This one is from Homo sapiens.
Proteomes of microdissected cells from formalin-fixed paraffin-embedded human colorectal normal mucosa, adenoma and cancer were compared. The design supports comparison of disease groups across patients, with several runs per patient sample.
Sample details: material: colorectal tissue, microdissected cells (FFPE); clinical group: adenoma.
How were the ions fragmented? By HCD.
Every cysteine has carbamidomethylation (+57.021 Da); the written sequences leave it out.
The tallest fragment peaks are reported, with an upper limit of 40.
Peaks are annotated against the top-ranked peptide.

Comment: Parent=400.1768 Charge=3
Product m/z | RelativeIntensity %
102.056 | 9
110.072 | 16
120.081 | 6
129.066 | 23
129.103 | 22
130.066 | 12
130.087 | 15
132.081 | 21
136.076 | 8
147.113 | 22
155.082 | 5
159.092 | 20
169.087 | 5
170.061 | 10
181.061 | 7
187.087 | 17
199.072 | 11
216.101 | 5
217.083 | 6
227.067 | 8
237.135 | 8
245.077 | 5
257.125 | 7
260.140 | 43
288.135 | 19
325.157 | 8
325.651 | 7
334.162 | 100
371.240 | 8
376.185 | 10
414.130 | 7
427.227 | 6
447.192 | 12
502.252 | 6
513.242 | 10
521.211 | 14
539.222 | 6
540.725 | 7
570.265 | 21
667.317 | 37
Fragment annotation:
ion	m/z
y1	147.113
y3	376.185
y4	513.242
y4++	257.125
y5	570.265
y6	667.317
y6++	334.162
b2	288.135
y1-H2O	129.103
y1-NH3	130.087
y6-H2O++	325.157
y6-NH3++	325.651
y8-H2O++	447.192
y9-NH3++	540.725
a2	260.140
PG internal	155.082
ED-CO internal	217.083
ED-H2O internal	227.067
ED internal	245.077
PGHND internal	521.211
immonium E	102.056
immonium H	110.072
immonium W	159.092
Plausible peptides: {"TWEDPGHNDK": 0.99}
PTMs: none; Monoisotopic mass: 1197.5051 Da; Error: +2.9 ppm; Matched intensity: 72%; From protein: Inorganic pyrophosphatase (PPA1, Q15181); Organism: Homo sapiens; Order not shown by the fragments: T1-W2, E3-D4, N8-D9